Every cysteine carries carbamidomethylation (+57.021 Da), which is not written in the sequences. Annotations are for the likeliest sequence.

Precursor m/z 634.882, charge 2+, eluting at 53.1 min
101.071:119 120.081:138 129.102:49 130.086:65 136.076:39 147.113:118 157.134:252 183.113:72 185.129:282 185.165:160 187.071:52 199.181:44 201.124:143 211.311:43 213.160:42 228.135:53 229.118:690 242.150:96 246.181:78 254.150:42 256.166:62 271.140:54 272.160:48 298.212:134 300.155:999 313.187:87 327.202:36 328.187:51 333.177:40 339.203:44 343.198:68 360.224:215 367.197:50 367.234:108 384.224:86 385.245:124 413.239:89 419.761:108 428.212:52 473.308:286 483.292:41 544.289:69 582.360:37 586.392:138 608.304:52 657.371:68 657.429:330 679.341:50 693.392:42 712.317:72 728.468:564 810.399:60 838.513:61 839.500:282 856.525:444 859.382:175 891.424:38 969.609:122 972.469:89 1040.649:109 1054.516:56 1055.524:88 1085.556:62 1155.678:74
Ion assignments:
- 147.113: y1 +K
- 246.181: y2 +V
- 360.224: y3 +N
- 473.308: y4 +L
- 586.392: y5 +I
- 657.429: y6 +A
- 728.468: y7 +A
- 856.525: y8 +Q
- 969.609: y9 +L
- 1040.649: y10 +A
- 1155.678: y11 +D
- 229.118: b2 +LD
- 300.155: b3 +A
- 413.239: b4 +L
- 129.102: y1-H2O
- 130.086: y1-NH3
- 343.198: y3-NH3
- 839.500: y8-NH3
- 201.124: a2
- 272.160: a3
- 385.245: a4
- 187.071: int(DA)
- 228.135: int(LN)
- 242.150: int(LQ)
- 256.166: int(AAI)
- 271.140: int(QAA)
- 313.187: int(ALQ)
- 327.202: int(LNV)
- 384.224: int(ALQA)
- 428.212: int(DALQ)
- 101.071: imm Q
Call: LDALQAAILNVK
Estimated probability: 99%
Modified residues: none | Formula: C57H101N15O17 | Monoisotopic mass: 1267.7500 Da | Share of listed intensity explained: 68% | Measured neutral mass: 1267.749 Da | Stretches of unproven order: none
Looks chimeric with: IALLFYTDGEK (2+, m/z 635.34): b2 185.129, b3 298.212, y3 333.177, y6 712.317, y7 859.382, y8 972.469, y9 1085.556

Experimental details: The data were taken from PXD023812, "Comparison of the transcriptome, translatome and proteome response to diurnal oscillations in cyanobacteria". The sample comes from Synechocystis sp. PCC 6803 substr. GT-I. Recorded for this sample: strain: PCC 6803 substrain GT-I; material: cells; medium: BG-11; setting: turbidostat photobioreactor, artificial day-night light regime, 7% CO2. Digested with trypsin. Acquired on Q Exactive HF with HCD.